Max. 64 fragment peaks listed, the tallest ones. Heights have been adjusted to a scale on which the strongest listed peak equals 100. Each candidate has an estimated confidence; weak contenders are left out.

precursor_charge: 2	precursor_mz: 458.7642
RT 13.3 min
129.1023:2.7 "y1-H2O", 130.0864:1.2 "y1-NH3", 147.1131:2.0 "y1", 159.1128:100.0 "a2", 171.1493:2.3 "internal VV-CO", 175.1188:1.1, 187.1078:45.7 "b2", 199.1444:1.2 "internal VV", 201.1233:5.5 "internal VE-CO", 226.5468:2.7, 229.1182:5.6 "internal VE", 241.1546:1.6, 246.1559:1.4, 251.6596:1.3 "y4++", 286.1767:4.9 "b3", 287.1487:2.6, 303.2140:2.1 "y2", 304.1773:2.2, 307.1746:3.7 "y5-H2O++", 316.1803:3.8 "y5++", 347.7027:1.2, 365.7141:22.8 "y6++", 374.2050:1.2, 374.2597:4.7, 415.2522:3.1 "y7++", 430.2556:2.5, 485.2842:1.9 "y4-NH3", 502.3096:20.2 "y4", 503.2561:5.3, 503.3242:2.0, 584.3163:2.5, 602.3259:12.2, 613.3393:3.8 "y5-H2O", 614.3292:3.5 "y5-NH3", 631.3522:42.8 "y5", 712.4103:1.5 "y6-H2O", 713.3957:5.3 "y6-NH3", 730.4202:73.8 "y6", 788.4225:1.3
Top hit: SVVEQARK
Estimated confidence: 99%
Other possibilities: none in contention
PTMs: none; Intensity explained: 89%; Taxon: Fervidobacterium pennivorans; Precursor neutral mass: 915.514 Da

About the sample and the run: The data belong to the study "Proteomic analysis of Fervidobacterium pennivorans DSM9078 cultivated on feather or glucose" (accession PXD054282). The sample was sourced from Fervidobacterium pennivorans DSM 9078. Recorded for this sample: strain: DSM 9078; genome: CP003260. The protease used was trypsin. For these measurements the instrument was Orbitrap Exploris 480.